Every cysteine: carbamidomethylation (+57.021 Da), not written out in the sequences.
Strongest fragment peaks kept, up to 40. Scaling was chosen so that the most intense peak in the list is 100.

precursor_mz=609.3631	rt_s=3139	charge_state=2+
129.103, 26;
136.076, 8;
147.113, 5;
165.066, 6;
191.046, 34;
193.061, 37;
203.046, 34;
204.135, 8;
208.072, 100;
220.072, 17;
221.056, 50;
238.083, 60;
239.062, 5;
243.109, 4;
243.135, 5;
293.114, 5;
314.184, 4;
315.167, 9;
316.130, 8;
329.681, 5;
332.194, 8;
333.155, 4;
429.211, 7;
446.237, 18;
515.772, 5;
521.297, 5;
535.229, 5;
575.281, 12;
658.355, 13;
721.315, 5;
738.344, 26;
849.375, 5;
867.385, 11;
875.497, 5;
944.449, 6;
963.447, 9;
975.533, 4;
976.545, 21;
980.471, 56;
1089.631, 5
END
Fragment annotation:
- 875.497: y8
- 976.545: y9 +T
- 1089.631: y10 +I
Possible peptides: {"KITTALQSLSR": "90%"}
Mods: none
Chemical formula: C52H96N16O17
Calculated mass: 1216.7139 Da
Explained intensity: 5%
Backbone bonds with an ion: 3 of 10
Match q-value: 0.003
Source protein: Signal recognition particle 54 kDa protein (SRP54, Q0N2R8)
Residues: 9-19
Species: Bombyx mori
Measured neutral mass: 1216.712 Da
Order not shown by the fragments: T4-R11

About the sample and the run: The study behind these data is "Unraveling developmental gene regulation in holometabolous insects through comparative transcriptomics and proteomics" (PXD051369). Source organism: Bombyx mori. Developmental time course of the silkworm Bombyx mori covering egg, larval, pupal and adult stages, profiled by paired proteomics and 3' RNA-seq from the same whole-animal samples. Five pooled replicates per timepoint were measured by label-free single-shot proteomics to characterise stage-specific protein dynamics and compare them with transcripts and with Drosophila melanogaster. Sample conditions: material: whole animal; time: pupa, day 3 post-pupation; stage: pupa. Digestion enzyme: trypsin. Data were collected with HCD fragmentation on Orbitrap Exploris 480.